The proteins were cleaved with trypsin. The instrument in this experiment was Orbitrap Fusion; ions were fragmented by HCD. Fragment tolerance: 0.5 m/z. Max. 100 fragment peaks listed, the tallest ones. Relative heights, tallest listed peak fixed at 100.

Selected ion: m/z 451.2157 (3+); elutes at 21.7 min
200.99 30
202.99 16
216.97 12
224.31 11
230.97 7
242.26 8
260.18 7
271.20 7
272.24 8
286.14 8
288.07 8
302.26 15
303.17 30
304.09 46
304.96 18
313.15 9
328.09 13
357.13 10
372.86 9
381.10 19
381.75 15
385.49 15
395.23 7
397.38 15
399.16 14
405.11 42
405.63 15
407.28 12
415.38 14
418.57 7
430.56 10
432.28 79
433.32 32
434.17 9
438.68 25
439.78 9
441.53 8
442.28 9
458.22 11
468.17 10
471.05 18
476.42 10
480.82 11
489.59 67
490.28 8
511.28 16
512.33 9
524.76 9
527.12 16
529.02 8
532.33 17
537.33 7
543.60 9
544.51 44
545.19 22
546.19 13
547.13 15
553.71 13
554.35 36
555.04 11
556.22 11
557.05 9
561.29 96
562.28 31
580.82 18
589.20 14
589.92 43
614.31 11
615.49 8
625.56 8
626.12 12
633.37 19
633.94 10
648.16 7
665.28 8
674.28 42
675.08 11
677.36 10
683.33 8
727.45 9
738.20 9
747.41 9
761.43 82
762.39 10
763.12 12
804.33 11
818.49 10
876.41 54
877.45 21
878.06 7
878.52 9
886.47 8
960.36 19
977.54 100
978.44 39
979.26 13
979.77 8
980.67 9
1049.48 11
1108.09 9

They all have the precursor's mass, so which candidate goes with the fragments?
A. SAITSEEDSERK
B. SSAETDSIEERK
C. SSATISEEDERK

Option B.

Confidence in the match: very high
Interpreted peaks:
| m/z | ion |
|---|---|
| 303.17 | y2 |
| 432.28 | y3 |
| 561.29 | y4 |
| 674.28 | y5 |
| 761.43 | y6 |
| 381.10 | y6^2 |
| 876.41 | y7 |
| 438.68 | y7^2 |
| 977.54 | y8 |
| 489.59 | y8^2 |
| 553.71 | y9^2 |
| 589.20 | y10^2 |
| 1049.48 | b10 |
| 286.14 | y2-NH3 |
| 357.13 | b4-H2O |
| 458.22 | b5-H2O |
| 562.28 | y4+i |
| 675.08 | y5+i |
| 762.39 | y6+i |
| 877.45 | y7+i |
| 978.44 | y8+i |